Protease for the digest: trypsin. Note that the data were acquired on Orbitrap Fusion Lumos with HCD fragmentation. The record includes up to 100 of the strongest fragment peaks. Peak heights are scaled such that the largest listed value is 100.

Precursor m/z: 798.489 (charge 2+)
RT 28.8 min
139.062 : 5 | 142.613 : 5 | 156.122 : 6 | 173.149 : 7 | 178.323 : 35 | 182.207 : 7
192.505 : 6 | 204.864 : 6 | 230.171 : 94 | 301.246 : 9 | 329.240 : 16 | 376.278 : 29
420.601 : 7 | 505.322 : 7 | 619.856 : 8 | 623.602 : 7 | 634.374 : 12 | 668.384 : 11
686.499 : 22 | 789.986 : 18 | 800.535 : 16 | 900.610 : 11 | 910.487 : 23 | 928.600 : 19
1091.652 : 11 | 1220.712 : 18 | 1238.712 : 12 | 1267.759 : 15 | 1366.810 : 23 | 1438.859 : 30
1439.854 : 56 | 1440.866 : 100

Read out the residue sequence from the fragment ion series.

Taking the precursor at m/z 798.489 with its charge of 2+, we get a neutral mass of 1594.963 Da.

From the C-terminus, the y series, with water plus one proton (19.018) as its origin:
y1 376.278: +357.260 = K(+229.16)
y2 505.322: +129.044 = E
y3 668.384: +163.062 = Y
y5 910.487: +242.103 = a gap that could be N + Q
y6 1267.759: +357.272 = K(+229.16)
From the last y ion up to MH+: 328.21 = V with the terminal +229.16

Stepping through the b ions from the N-terminus, beginning from a proton (1.007):
b1 329.240: +328.233 = V with the terminal +229.16
b2 686.499: +357.259 = K(+229.16)
b3 800.535: +114.036 = N
b4 928.600: +128.065 = Q
b5 1091.652: +163.052 = Y
b6 1220.712: +129.060 = E
Difference between MH+ less water and the last b ion: 357.25 = K(+229.16)

The peptide [TMT6plex]-VK[TMT6plex]NQYEK[TMT6plex] is the match, with a theoretical mass of 1594.965 Da.

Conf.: 0.99
Marked peaks:
cleaved tag 230.171
a1 301.246
b1 329.240
y1 376.278
y2 505.322
y6(2+) 634.374
y3 668.384
b2 686.499
p-NH3(2+) 789.986
b3 800.535
a4 900.610
y5 910.487
b4 928.600
b5 1091.652
b6 1220.712
y6 1267.759